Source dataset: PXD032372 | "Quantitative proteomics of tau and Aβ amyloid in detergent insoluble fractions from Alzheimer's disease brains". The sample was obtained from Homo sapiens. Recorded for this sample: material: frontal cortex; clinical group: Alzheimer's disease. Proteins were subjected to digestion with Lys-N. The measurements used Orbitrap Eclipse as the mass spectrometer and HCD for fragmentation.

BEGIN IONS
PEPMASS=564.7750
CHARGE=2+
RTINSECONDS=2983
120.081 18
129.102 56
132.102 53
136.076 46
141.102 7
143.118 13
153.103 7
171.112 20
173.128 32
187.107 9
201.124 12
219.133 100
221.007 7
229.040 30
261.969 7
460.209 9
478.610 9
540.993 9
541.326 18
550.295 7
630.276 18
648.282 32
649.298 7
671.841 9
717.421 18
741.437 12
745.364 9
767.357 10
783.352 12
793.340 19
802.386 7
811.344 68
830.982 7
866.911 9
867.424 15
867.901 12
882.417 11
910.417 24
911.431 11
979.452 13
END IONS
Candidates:
#1 KESDTSYVSL (confidence 99%)
Chemical formula: C48H77N11O20
Monoisotopic mass: 1127.5346 Da
Intensity explained: 51%
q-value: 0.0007
Observed mass: 1127.535 Da
Residues the ladder does not order: K1-S6
Fragment assignments: 219.13 = y2, 811.34 = b7, 132.10 = y1, 136.08 = imm. Y, 648.28 = b6, 910.42 = b8, 793.34 = b7-H2O, 630.28 = b6-H2O, 201.12 = y2-H2O, 783.35 = a7, 882.42 = a8, 187.11 = internal-VS